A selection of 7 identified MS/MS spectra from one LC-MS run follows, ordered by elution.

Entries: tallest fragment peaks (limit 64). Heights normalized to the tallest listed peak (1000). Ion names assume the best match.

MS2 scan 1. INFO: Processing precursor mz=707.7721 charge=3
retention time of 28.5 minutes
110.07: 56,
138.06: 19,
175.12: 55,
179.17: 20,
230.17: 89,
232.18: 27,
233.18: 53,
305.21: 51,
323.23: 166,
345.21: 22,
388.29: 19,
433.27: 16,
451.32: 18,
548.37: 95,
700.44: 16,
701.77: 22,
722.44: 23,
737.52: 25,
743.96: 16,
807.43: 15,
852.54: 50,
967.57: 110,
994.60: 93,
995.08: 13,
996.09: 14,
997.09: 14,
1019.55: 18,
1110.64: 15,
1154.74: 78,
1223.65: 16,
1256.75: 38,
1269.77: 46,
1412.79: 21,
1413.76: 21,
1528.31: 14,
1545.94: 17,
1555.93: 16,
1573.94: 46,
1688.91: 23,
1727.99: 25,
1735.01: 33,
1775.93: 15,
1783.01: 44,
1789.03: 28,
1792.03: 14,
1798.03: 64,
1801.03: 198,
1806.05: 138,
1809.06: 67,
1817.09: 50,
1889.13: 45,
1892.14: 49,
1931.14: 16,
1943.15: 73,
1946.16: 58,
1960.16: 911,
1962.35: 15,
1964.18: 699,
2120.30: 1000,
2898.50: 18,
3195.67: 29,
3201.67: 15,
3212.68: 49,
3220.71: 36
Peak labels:
| m/z | ion |
|---|---|
| 451.32 | y1 +K(+304.21) |
| 548.37 | y2 +P |
| 722.44 | y4 +SS |
| 1154.74 | y5 +K(+304.21) |
| 1269.77 | y6 +D |
| 737.52 | b1 +(+304.21)-K(+304.21) |
| 852.54 | b2 +D |
| 967.57 | b3 +D |
| 700.44 | b4^2+ +K(+304.21) |
| 743.96 | b5^2+ +S |
| 1573.94 | b6 +S |
| 1555.93 | b6-H2O |
| 1545.94 | a6 |
| 701.77 | p-H2O^3+ |
| 305.21 | whole tag |
Candidate sequences:
- (+304.21)-K(+304.21)DDK(+304.21)SSPK(+304.21) (prob. 90%)
Elemental formula: C69[13C]28H165N15[15N]8O27; Monoisotopic mass: 2120.2947 Da; Source protein: Sodium/potassium-transporting ATPase subunit alpha-3 (Atp1a3, P06687); Location: 5-12

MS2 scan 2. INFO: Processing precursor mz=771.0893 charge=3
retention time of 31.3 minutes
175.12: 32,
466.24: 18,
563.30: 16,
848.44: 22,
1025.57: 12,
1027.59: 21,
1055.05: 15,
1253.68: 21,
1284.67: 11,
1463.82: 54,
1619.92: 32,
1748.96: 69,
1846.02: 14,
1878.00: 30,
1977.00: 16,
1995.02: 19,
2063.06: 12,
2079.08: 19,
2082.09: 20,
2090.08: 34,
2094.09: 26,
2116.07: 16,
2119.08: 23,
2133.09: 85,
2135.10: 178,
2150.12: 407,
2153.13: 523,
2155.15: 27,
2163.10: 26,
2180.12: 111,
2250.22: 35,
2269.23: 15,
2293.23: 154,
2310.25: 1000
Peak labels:
| m/z | ion |
|---|---|
| 175.12 | y1 +R |
| 466.24 | y3 +YQ |
| 1027.59 | y5 +K(+304.21)E |
| 1253.68 | y7 +PE |
| 1463.82 | y9 +PL |
| 1619.92 | y10 +R |
| 1748.96 | y11 +E |
| 1878.00 | y12 +E |
| 563.30 | b2 +(+304.21)-EE |
| 848.44 | b4 +ER |
| 1284.67 | b8 |
| 1846.02 | b10 +K(+304.21)E |
Candidate sequences:
- (+304.21)-EEERPLPEK(+304.21)EYQR (prob. 90%)
Elemental formula: C89[13C]14H165N23[15N]4O32; Monoisotopic mass: 2310.2465 Da; Source protein: Potassium voltage-gated channel subfamily A member 1 (Kcna1, P10499); Location: 139-151

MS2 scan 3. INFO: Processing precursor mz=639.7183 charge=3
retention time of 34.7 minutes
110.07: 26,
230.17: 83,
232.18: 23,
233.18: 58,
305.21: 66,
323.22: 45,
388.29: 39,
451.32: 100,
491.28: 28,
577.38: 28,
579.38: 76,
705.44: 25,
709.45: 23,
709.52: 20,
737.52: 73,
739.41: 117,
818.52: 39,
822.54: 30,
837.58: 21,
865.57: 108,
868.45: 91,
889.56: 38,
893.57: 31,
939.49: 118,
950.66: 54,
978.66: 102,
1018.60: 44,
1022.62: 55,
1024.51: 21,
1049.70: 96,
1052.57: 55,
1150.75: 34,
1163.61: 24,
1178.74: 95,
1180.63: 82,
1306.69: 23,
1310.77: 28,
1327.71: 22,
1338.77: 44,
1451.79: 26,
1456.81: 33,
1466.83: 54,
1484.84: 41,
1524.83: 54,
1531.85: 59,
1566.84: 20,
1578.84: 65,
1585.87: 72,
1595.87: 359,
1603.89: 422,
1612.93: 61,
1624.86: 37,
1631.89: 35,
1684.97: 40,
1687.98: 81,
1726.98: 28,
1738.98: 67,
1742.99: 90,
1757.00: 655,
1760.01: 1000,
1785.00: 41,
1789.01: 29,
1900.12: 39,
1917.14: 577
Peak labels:
| m/z | ion |
|---|---|
| 451.32 | y1 +K(+304.21) |
| 579.38 | y2 +Q |
| 739.41 | y3 +C(+57.02) |
| 868.45 | y4 +E |
| 939.49 | y5 +A |
| 1052.57 | y6 +L |
| 1180.63 | y7 +Q |
| 737.52 | b1 +(+304.21)-K(+304.21) |
| 865.57 | b2 +Q |
| 978.66 | b3 +L |
| 1049.70 | b4 +A |
| 1178.74 | b5 +E |
| 1338.77 | b6 +C(+57.02) |
| 1466.83 | b7 +Q |
| 1163.61 | y7-NH3 |
| 709.52 | a1 |
| 837.58 | a2 |
| 950.66 | a3 |
| 1150.75 | a5 |
| 1310.77 | a6 |
| 1917.14 | p |
| 305.21 | whole tag |
Candidate sequences:
- (+304.21)-K(+304.21)QLAEC(+57.02)QK(+304.21) (prob. 99%)
Elemental formula: C65[13C]21H148N16[15N]6O23S; Monoisotopic mass: 1916.1335 Da; Source protein: Trafficking protein particle complex subunit 10 (Trappc10, F1MAQ4); Location: 523-530

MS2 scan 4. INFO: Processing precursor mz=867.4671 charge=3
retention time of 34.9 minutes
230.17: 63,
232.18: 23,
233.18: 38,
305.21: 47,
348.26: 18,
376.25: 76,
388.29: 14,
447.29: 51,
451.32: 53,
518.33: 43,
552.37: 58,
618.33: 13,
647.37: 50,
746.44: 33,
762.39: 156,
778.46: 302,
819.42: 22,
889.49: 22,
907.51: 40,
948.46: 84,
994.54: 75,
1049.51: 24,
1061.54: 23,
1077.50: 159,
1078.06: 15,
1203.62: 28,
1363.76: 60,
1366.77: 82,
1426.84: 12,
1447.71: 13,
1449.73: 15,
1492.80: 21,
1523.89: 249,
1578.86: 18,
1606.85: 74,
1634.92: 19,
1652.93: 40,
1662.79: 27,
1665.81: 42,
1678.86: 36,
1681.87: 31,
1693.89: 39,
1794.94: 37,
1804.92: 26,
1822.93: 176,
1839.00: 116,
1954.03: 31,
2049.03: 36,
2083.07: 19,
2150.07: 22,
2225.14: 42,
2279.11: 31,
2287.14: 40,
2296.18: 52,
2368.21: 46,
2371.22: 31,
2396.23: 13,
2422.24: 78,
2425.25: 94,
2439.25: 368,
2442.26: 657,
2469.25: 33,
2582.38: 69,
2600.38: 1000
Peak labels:
| m/z | ion |
|---|---|
| 451.32 | y1 +K(+304.21) |
| 552.37 | y2 +T |
| 778.46 | y4 +PE |
| 907.51 | y5 +E |
| 994.54 | y6 +S |
| 1426.84 | y7 +K(+304.21) |
| 1523.89 | y8 +P |
| 1652.93 | y9 +E |
| 1839.00 | y11 +GE |
| 1954.03 | y12 +D |
| 2083.07 | y13 +E |
| 2225.14 | y15 +AA |
| 376.25 | b1 +(+304.21)-A |
| 447.29 | b2 +A |
| 518.33 | b3 +A |
| 647.37 | b4 +E |
| 762.39 | b5 +D |
| 819.42 | b6 +G |
| 948.46 | b7 +E |
| 1077.50 | b8 +E |
| 1606.85 | b10 +PK(+304.21) |
| 1693.89 | b11 +S |
| 1822.93 | b12 +E |
| 2049.03 | b14 +PE |
| 2150.07 | b15 +T |
| 889.49 | y5-H2O |
| 1634.92 | y9-H2O |
| 1804.92 | b12-H2O |
| 348.26 | a1 |
| 1049.51 | a8 |
| 1578.86 | a10 |
| 1794.94 | a12 |
| 2600.38 | p |
| 746.44 | internal EPK(+304.21)S |
| 305.21 | whole tag |
Candidate sequences:
- (+304.21)-AAAEDGEEPK(+304.21)SEPETK(+304.21) (prob. 99%)
Elemental formula: C93[13C]21H185N21[15N]6O40; Monoisotopic mass: 2599.3799 Da; Source protein: DNA repair nuclease/redox regulator APEX1 (Apex1, P43138); Location: 8-23

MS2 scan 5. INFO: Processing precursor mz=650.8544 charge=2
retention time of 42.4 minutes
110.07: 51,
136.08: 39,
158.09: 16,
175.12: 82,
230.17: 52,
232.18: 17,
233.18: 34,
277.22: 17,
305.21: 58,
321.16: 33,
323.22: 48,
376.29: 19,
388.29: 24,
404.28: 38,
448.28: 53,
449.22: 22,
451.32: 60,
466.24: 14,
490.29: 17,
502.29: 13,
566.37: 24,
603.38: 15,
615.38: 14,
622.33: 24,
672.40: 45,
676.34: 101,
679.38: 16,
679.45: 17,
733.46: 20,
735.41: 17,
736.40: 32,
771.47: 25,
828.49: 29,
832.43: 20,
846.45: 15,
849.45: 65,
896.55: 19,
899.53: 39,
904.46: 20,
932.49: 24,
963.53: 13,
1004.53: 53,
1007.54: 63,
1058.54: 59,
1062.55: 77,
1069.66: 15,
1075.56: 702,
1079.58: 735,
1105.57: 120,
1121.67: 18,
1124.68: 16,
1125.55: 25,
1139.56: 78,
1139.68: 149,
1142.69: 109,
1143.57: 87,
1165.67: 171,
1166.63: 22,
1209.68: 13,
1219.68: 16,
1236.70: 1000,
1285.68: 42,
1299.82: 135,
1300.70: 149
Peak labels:
| m/z | ion |
|---|---|
| 175.12 | y1 +R |
| 466.24 | y4 +GAY |
| 622.33 | y6 +GV |
| 735.41 | y7 +L |
| 849.45 | y8 +N |
| 679.38 | b3 +(+304.21)-M(+15.99)NL |
| 736.40 | b4 +G |
| 963.53 | b7 +VGA |
| 158.09 | y1-NH3 |
| 321.16 | y2-NH3 |
| 449.22 | y4-NH3 |
| 832.43 | y8-NH3 |
| 502.29 | b2-CH4SO |
| 615.38 | b3-CH4SO |
| 672.40 | b4-CH4SO |
| 771.47 | b5-CH4SO |
| 828.49 | b6-CH4SO |
| 899.53 | b7-CH4SO |
| 1300.70 | p |
| 136.08 | imm Y |
| 305.21 | whole tag |
Candidate sequences:
- (+304.21)-M(+15.99)NLGVGAYR (prob. 90%)
Elemental formula: C50[13C]7H94N14[15N]2O16S; Monoisotopic mass: 1299.6930 Da

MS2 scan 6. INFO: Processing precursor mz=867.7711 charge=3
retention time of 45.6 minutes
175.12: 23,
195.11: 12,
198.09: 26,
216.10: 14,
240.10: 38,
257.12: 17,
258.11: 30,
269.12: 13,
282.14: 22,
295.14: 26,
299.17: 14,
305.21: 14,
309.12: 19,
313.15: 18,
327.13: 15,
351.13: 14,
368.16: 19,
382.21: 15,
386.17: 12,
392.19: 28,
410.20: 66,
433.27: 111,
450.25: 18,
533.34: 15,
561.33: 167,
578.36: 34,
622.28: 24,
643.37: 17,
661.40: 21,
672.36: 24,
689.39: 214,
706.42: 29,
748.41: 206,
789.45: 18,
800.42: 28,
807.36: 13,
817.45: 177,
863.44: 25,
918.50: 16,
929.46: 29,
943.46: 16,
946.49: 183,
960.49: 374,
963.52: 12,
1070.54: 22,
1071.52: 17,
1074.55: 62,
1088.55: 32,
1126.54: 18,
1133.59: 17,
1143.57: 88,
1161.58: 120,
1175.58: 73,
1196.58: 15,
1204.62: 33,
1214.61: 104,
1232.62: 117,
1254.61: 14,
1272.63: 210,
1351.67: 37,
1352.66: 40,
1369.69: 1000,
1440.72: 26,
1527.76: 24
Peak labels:
| m/z | ion |
|---|---|
| 175.12 | y1 +R |
| 450.25 | y3 +QF |
| 748.41 | y6 +GQL |
| 863.44 | y7 +D |
| 960.49 | y8 +P |
| 1088.55 | y9 +Q |
| 1175.58 | y10 +S |
| 1272.63 | y11 +P |
| 1369.69 | y12 +P |
| 1440.72 | y13 +A |
| 1527.76 | y14 +S |
| 433.27 | b1 +(+304.21)-Q |
| 561.33 | b2 +Q |
| 689.39 | b3 +Q |
| 817.45 | b4 +Q |
| 946.49 | b5 +E |
| 1074.55 | b6 +Q |
| 1161.58 | b7 +S |
| 1232.62 | b8 +A |
| 943.46 | y8-NH3 |
| 1070.54 | y9-H2O |
| 1071.52 | y9-NH3 |
| 1254.61 | y11-H2O |
| 1351.67 | y12-H2O |
| 1352.66 | y12-NH3 |
| 672.36 | b3-NH3 |
| 800.42 | b4-NH3 |
| 929.46 | b5-NH3 |
| 1143.57 | b7-H2O |
| 1214.61 | b8-H2O |
| 533.34 | a2 |
| 661.40 | a3 |
| 789.45 | a4 |
| 918.50 | a5 |
| 1133.59 | a7 |
| 1204.62 | a8 |
| 195.11 | internal PP |
| 198.09 | internal QS-H2O |
| 216.10 | internal QS |
| 240.10 | internal QE-H2O |
| 257.12 | internal QQ |
| 258.11 | internal QE |
| 282.14 | internal PPS |
| 295.14 | internal PSQ-H2O |
| 299.17 | internal GQL |
| 313.15 | internal PSQ |
| 368.16 | internal QQE-H2O |
| 386.17 | internal QQE |
| 410.20 | internal PPSQ |
| 622.28 | internal PPSQPD |
| 305.21 | whole tag |
Candidate sequences:
- (+304.21)-QQQQEQSAPPSQPDGQLQFR (prob. 99%)
Elemental formula: C104[13C]7H174N32[15N]2O38; Monoisotopic mass: 2600.2904 Da; Source protein: Nucleobindin-1 (Nucb1, Q63083); Location: 400-419

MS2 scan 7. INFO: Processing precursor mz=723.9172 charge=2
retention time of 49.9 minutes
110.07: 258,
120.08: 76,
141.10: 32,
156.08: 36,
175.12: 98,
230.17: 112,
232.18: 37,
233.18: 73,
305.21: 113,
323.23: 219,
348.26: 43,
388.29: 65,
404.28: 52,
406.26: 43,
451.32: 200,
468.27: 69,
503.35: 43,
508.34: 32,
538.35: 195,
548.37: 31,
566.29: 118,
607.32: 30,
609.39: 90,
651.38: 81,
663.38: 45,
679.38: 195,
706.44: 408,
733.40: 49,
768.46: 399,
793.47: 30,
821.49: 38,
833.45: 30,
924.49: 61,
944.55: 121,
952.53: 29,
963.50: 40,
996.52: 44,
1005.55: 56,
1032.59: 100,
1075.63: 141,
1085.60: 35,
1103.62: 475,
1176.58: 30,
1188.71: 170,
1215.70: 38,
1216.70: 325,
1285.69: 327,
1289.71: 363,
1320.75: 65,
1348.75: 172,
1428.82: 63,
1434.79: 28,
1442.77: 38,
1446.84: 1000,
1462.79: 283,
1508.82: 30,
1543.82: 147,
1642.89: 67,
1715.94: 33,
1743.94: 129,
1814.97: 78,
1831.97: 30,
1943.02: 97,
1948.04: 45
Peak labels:
| m/z | ion |
|---|---|
| 451.32 | y1 +K(+304.21) |
| 768.46 | y4 +PGY |
| 406.26 | b1 +(+304.21)-T |
| 566.29 | b2 +C(+57.02) |
| 679.38 | b3 +I |
| 833.45 | b5 +PG |
| 996.52 | b6 +Y |
| 651.38 | a3 |
| 1446.84 | p |
| 305.21 | whole tag |
Candidate sequences:
- (+304.21)-TC(+57.02)IPGYK(+304.21) (prob. 90%)
Elemental formula: C53[13C]14H109N11[15N]4O17S; Monoisotopic mass: 1445.8198 Da; Source protein: Tissue factor pathway inhibitor (Tfpi, Q02445); Location: 102-108
Apparently also in the isolation window: (+304.21)-RPISADSAIMNPASK(+304.21)/3 at m/z 722.74, with y2 538.35, y3 609.39, y4 706.44, b6 944.55, b9 1215.70

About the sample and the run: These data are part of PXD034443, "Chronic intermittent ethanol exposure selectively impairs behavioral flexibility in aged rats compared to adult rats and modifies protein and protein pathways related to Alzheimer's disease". Sample: Rattus norvegicus. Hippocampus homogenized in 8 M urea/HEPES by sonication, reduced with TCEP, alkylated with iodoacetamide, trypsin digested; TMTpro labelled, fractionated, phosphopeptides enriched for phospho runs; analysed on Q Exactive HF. Recorded for this sample: material: hippocampus; time: aged (70 weeks old at start); tmt mix: ethanol gavage and water gavage rats; fraction: 12. Protease used: trypsin. The instrument used was Q Exactive HF.